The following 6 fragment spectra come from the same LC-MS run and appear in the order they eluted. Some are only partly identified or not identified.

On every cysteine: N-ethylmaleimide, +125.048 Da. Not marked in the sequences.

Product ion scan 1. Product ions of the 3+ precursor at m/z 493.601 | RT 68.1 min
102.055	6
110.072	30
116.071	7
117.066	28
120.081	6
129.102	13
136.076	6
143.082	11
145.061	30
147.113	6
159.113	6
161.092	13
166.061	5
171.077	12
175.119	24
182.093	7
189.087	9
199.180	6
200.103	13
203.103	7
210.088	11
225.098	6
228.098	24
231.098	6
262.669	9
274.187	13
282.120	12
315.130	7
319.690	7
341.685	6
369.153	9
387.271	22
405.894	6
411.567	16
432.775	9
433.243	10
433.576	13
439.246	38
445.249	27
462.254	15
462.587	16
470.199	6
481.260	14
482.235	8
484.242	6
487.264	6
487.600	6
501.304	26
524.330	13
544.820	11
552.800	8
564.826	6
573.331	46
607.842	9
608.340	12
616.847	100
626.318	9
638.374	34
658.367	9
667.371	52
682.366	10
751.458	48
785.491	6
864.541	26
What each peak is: 110.072 (immonium H), 117.066 (a2), 145.061 (b2), 161.092 (int ST-CO), 171.077 (int ST-H2O), 175.119 (y1), 189.087 (int ST), 225.098 (int SH), 228.098 (b3-H2O), 262.669 (y4^2+), 274.187 (y2), 282.120 (int GSH), 315.130 (b4-H2O), 319.690 (y5^2+), 369.153 (int SGSH), 387.271 (y3), 411.567 (y11^3+), 432.775 (y7^2+), 445.249 (y12^3+), 487.264 (p-H2O^3+), 487.600 (p-H2O^3+ isotope), 501.304 (y8^2+), 524.330 (y4), 544.820 (y9^2+), 573.331 (y10^2+), 607.842 (y11-H2O^2+), 608.340 (y11-NH3^2+), 616.847 (y11^2+), 638.374 (y5), 658.367 (y12-H2O^2+), 667.371 (y12^2+), 751.458 (y6), 864.541 (y7)
Candidate peptides:
1. GSTSGSHIINHLVR selected as M+1 (0.99)
Molecular formula: C62H104N22O20; Precursor neutral mass: 1477.781 Da (M+1 peak)

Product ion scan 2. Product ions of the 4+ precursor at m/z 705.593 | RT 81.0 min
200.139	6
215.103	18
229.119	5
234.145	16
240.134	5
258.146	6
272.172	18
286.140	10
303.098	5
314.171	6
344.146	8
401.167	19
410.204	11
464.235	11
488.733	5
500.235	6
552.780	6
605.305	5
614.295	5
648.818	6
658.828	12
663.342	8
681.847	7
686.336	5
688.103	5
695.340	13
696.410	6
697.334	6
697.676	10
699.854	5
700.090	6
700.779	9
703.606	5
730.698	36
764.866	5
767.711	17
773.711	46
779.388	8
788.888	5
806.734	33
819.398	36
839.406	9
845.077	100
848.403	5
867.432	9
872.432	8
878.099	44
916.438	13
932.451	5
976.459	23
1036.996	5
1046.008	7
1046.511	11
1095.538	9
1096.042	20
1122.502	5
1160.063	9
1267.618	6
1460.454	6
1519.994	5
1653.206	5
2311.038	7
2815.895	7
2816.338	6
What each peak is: 215.103 (int DV), 229.119 (int VE), 234.145 (y2), 258.146 (a3), 286.140 (b3), 314.171 (int VDV), 344.146 (int DVE), 401.167 (b4), 464.235 (y4), 488.733 (y9^2+), 500.235 (b5), 552.780 (y10^2+), 658.828 (y23^4+), 697.676 (y18^3+), 730.698 (y19^3+), 773.711 (y20^3+), 806.734 (y21^3+), 819.398 (b22^3+), 845.077 (y22^3+), 867.432 (y15^2+), 878.099 (y23^3+), 916.438 (y24^3+), 976.459 (y9), 1036.996 (y18-H2O^2+), 1046.008 (y18^2+), 1046.511 (y18^2+ isotope), 1095.538 (y19^2+), 1096.042 (y19^2+ isotope), 1160.063 (y20^2+)
Candidate peptides:
1. ADVDVEVEVEEKDKEKPAQTDTESK selected as M+1 (0.99)
Molecular formula: C117H192N30O50; Precursor neutral mass: 2818.343 Da (M+1 peak)

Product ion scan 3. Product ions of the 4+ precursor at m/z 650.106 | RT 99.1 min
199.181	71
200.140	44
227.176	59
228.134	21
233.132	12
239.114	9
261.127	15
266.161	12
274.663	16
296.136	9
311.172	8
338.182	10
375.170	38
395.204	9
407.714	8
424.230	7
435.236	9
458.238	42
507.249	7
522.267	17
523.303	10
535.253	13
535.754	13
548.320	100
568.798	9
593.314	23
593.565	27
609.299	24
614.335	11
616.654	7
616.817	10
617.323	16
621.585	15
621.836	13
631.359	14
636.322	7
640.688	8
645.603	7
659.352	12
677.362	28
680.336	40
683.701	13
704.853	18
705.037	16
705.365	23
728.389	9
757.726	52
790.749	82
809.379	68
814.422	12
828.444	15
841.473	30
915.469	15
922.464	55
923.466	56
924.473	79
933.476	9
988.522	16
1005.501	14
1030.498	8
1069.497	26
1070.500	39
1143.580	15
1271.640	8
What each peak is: 199.181 (a2), 227.176 (b2), 239.114 (int TH), 266.161 (int HK), 274.663 (y4^2+), 296.136 (int SAH), 338.182 (y2), 395.204 (int VSAH), 407.714 (y6^2+), 424.230 (int SAHK), 458.238 (y7^2+), 548.320 (y4), 593.314 (y20^4+), 593.565 (y20^4+ isotope), 616.654 (y15^3+), 621.585 (y21^4+), 621.836 (y21^4+ isotope), 636.322 (y10^2+), 640.688 (b17^3+), 645.603 (p-NH3^4+), 659.352 (y16^3+), 677.362 (y5), 683.701 (b18^3+), 704.853 (y11^2+), 705.037 (y17^3+), 705.365 (int PTLQHQ), 757.726 (y19^3+), 790.749 (y20^3+), 814.422 (y6), 828.444 (y21^3+), 841.473 (b15^2+), 915.469 (y7), 924.473 (y15^2+), 988.522 (y16^2+), 1030.498 (y8), 1143.580 (y9), 1271.640 (y10)
Candidate peptides:
1. LLVSAHKPTLQHQIDTHEPIYR selected as M+1 (0.99)
Molecular formula: C117H186N34O33; Precursor neutral mass: 2596.395 Da (M+1 peak)

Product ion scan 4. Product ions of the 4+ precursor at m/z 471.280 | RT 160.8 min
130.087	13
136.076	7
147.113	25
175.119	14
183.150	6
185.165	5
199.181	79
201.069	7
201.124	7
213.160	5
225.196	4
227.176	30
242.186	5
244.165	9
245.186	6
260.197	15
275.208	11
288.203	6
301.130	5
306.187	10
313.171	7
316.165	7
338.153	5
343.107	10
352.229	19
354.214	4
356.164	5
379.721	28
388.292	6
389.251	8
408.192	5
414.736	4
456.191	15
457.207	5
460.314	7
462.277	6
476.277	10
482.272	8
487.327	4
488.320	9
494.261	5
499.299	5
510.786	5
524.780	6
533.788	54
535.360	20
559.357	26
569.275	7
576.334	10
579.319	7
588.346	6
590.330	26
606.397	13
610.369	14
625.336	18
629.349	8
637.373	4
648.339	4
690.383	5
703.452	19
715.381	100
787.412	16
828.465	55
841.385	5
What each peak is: 130.087 (y1-NH3), 147.113 (y1), 275.208 (y2), 316.165 (int PAF), 352.229 (y6^2+), 354.214 (b6^2+), 388.292 (y3), 457.207 (int PPFD), 476.277 (b8^2+), 482.272 (b4), 524.780 (b9-H2O^2+), 533.788 (b9^2+), 535.360 (y4), 588.346 (y10^2+), 590.330 (b10^2+), 606.397 (y5), 610.369 (b5), 703.452 (y6)
Candidate peptides:
1. [Delta:H(2)C(2)]-RGIEKPPFDLPAFIKK (0.75)
Precursor neutral mass: 1881.091 Da

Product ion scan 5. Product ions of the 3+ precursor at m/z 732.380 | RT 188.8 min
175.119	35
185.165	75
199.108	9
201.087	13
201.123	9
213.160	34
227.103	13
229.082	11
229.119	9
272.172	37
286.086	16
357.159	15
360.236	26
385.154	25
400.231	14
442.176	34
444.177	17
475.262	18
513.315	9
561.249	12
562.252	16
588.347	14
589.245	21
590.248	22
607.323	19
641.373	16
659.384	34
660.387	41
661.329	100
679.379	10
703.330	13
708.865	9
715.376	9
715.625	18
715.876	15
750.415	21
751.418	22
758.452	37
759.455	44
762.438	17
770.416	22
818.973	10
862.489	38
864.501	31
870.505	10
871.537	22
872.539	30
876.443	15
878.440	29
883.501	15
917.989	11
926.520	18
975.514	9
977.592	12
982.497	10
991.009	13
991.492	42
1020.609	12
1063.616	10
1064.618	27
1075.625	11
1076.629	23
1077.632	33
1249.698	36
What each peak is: 175.119 (y1), 185.165 (a2), 213.160 (b2), 607.323 (y5), 661.329 (y16^3+), 878.440 (y14^2+), 991.492 (y16^2+)
Candidate peptides:
1. IVPEWKDYDAELKTLMSR selected as M+1 (0.50)
Precursor neutral mass: 2194.118 Da (M+1 peak)

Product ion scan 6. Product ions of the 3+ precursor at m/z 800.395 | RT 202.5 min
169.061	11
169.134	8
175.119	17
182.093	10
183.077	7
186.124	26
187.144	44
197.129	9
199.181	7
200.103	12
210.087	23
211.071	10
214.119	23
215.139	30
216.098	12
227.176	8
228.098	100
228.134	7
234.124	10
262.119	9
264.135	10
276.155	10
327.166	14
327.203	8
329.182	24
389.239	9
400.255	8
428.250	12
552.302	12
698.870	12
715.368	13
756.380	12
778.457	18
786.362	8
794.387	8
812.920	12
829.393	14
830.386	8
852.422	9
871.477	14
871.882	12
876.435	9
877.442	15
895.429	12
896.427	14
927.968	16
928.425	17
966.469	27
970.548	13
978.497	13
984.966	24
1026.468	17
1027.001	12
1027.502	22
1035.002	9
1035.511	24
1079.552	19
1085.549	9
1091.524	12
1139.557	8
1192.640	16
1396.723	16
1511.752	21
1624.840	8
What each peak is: 175.119 (y1), 187.144 (a2), 197.129 (b2-H2O), 215.139 (b2), 327.203 (int LNV), 329.182 (b3), 400.255 (a4), 428.250 (b4), 794.387 (y6), 871.882 (y14^2+), 895.429 (y7), 896.427 (y15-CH4SO^2+), 928.425 (y15^2+), 984.966 (y16^2+), 1026.468 (y8), 1091.524 (y18^2+), 1139.557 (y9)
Candidate peptides:
1. TLNVILEDTEEIMTTDQM[Oxidation]KR selected as M+3 (0.99)
Molecular formula: C99H170N26O38S2; Precursor neutral mass: 2398.163 Da (M+3 peak)

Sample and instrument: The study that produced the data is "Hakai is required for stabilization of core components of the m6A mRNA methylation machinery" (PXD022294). Organism(s): Drosophila melanogaster. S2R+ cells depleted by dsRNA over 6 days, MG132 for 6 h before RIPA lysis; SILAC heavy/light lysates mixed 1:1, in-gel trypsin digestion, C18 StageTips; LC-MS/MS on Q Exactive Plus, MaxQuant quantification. Sample details: strain: S2R+; material: cells; genotype: control knockdown (lacZ dsRNA). Proteolysis was carried out with trypsin. These are HCD spectra acquired on Q Exactive Plus.